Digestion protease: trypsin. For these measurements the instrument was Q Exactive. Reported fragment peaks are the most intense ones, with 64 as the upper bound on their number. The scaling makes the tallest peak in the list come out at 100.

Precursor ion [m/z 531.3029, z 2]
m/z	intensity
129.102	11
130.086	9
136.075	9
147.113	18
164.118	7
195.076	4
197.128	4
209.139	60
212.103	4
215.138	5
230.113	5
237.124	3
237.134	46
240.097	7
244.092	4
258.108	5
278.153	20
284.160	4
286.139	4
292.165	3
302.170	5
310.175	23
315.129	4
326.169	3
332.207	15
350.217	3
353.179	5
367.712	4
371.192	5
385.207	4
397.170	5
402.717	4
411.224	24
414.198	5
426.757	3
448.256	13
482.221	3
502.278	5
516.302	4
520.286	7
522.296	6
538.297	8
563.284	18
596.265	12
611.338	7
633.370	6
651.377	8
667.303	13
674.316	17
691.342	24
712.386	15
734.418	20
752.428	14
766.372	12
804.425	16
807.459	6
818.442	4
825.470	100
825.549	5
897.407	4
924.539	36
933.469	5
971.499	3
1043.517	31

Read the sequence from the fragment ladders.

Charge 2+ and m/z 531.3029 put the neutral mass of the precursor at 1060.591 Da.

y series, reading in from the C-terminus, initial value water plus a proton (19.018):
y1 147.113: +128.095 = K
y2 310.175: +163.062 = Y
y3 411.224: +101.049 = T
y5 611.338: +200.114 = possibly L/I + S, or T + V (order not shown)
y6 712.386: +101.048 = T
y7 825.470: +113.084 = L/I
y8 924.539: +99.069 = V
From the last y ion up to MH+: 137.06 = H

For the b series, read from the N-terminus and start from a proton (1.007):
b2 237.134: +236.127 = possibly H + V (order not shown)
b3 350.217: +113.083 = L/I
b5 538.297: +188.080 = possibly G + M, or S + T (order not shown)
b6 651.377: +113.080 = L/I
b7 752.428: +101.051 = T
MH+ less water exceeds the last b ion by 291.16, corresponding to possibly K + Y (order not shown)

The complement of y 611.338 lies 87.03 from b 538.297: S

The peptide comes out as HVLTSITYK, calculated mass 1060.592 Da. The ladders do not distinguish L from I.

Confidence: 99%
Ions assigned:
147.113: y1
310.175: y2
411.224: y3
611.338: y5
712.386: y6
825.470: y7
924.539: y8
237.134: b2
350.217: b3
538.297: b5
651.377: b6
752.428: b7
129.102: y1-H2O
130.086: y1-NH3
292.165: y2-H2O
807.459: y7-H2O
332.207: b3-H2O
520.286: b5-H2O
633.370: b6-H2O
734.418: b7-H2O
367.712: b7-H2O 2+
209.139: a2
522.296: p-H2O 2+
197.128: int. LT-H2O
215.138: int. LT
284.160: int. LTS-H2O
302.170: int. LTS
136.075: immonium Y
Another precursor seems to contribute: QEIQDAVMK (2+, m/z 531.27): b2 258.108, y2 278.153, b3 371.192, y4 448.256, y5 563.284, y6 691.342, y7 804.425, y8 933.469